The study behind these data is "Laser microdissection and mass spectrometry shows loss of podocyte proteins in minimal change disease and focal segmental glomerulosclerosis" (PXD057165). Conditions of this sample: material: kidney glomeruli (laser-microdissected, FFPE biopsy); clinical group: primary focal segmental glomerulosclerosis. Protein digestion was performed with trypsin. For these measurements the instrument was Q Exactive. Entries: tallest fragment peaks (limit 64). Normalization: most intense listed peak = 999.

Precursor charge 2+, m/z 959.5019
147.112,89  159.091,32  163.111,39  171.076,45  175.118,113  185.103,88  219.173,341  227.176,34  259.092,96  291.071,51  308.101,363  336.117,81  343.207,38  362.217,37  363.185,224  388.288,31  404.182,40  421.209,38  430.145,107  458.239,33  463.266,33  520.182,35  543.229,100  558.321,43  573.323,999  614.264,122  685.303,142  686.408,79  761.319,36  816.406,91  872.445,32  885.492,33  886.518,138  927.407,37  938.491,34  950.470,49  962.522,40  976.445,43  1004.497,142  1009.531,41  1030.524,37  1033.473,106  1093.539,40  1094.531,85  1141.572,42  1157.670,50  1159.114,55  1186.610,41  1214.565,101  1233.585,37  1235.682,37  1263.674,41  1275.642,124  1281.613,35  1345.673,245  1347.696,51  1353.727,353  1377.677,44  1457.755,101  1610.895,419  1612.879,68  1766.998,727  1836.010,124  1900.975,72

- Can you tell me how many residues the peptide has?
  Peptide length = 17 residues.

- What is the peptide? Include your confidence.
  C[+47.9847]RPDQLTGLSLLPLSEK
Assignment confidence: fairly high, 90%
Close rivals: -

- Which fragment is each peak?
  y1+	147.112
internal LL	227.176
b2-NH3+	291.071
b2+	308.101
y3+	363.185
b4+	520.182
y5+	573.323
y6+	686.408
b6+	761.319
y8+	886.518
y11+	1157.670
b11-H2O+	1214.565
b12+	1345.673
y15+	1610.895
y16+	1766.998

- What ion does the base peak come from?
  The signal at m/z 573.323 corresponds to y5+, namely the last 5 residues (PLSEK), charge 1+.